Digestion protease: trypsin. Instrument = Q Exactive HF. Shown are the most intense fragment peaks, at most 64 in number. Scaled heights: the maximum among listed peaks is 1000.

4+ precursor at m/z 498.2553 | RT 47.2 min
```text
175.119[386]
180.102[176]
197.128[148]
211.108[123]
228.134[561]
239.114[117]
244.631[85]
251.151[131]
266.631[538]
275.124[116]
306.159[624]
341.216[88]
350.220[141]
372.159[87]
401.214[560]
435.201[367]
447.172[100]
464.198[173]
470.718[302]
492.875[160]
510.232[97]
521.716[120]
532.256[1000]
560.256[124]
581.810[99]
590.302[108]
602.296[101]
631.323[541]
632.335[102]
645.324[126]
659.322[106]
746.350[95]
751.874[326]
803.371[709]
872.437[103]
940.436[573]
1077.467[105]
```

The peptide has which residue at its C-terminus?
Arginine, symbol R.

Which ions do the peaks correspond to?
y4 = 532.256, y7 = 803.371, y2 = 306.159, y8 = 940.436, b2 = 228.134, y5 = 631.323, y4++ = 266.631, y1 = 175.119, y3 = 435.201, y14++ = 751.874, y8++ = 470.718, int VP = 197.128, int VLH = 350.220, int LH = 251.151, y11++ = 645.324, b2-NH3 = 211.108, int HH = 275.124, b6 = 602.296, int HHGD = 447.172, y6 = 746.350, b3 = 341.216

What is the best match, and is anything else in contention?
- VQIM[Oxidation]GGVVLHHGDVPEMR (confidence 99%)

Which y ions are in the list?
y1, y2, y3, y4, y5, y6, y7, y8, y11 and y14.

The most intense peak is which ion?
m/z 532.256 represents y4, namely the last 4 residues (PEMR), charge 1+.

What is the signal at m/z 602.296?
m/z 602.296 is identified as b6, representing the first 6 residues (VQIMGG), charge 1+.